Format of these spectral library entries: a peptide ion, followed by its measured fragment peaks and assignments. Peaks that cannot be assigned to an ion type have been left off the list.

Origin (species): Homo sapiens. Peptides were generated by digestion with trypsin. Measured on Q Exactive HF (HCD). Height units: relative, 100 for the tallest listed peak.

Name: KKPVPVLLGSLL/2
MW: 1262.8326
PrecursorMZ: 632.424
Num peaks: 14
132.10 33 y1
227.18 57 y2-H2O
245.19 68 y2
257.20 49 b2
371.23 29 y4-H2O
438.31 36 b8++
453.32 59 b4
501.33 58 b10-H2O++
510.33 44 b10++
762.52 49 b7
875.60 30 b8
1001.65 52 b10-H2O
1019.66 100 b10
1132.74 24 b11
How sure: very high, 99%

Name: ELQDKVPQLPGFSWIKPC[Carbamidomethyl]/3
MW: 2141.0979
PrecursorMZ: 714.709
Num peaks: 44
120.08 34 imm. F
127.09 9 PG-CO internal
155.08 43 PG internal
159.09 13 imm. W
179.05 12 y1
197.13 17 VP internal
215.14 35 a2
225.12 10 b2-H2O
226.12 43 PQ internal
242.15 7 LQ internal
242.19 14 IK internal
243.13 11 b2
244.13 7 DK internal
274.12 26 SW internal
276.10 100 y2
292.13 10 GFS internal
300.17 7 WI internal
302.15 22 PGF internal
339.20 25 PQL internal
353.18 15 b3-H2O
387.20 18 SWI internal
389.18 15 PGFS internal
404.20 47 y3
438.27 7 VPQL internal
468.21 8 b4-H2O
517.28 27 y4
546.27 46 y9++
575.26 30 PGFSW internal
596.30 7 b5-H2O
602.81 7 y10++
614.31 8 b5
688.34 24 PGFSWI internal
695.37 50 b6-H2O
703.36 17 y5
790.39 28 y6
792.43 9 b7-H2O
810.44 7 b7
920.49 14 b8-H2O
937.46 11 y7
938.49 25 b8
994.48 23 y8
1033.57 14 b9-H2O
1051.58 29 b9
1091.53 50 y9
How sure: very high, 99%

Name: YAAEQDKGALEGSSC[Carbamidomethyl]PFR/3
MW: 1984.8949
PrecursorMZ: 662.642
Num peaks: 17
120.08 40 imm. F
136.08 100 imm. Y
175.12 22 y1
207.11 49 a2
235.11 28 b2
306.15 8 b3
419.24 14 y3
666.30 12 y5
753.33 7 y6
810.36 36 y7
876.41 15 y16++
876.91 18 y16++ M+1
911.92 12 y17++
934.43 7 b9
939.40 20 y8
1052.49 8 y9
1180.54 16 y11
How sure: very high, 99%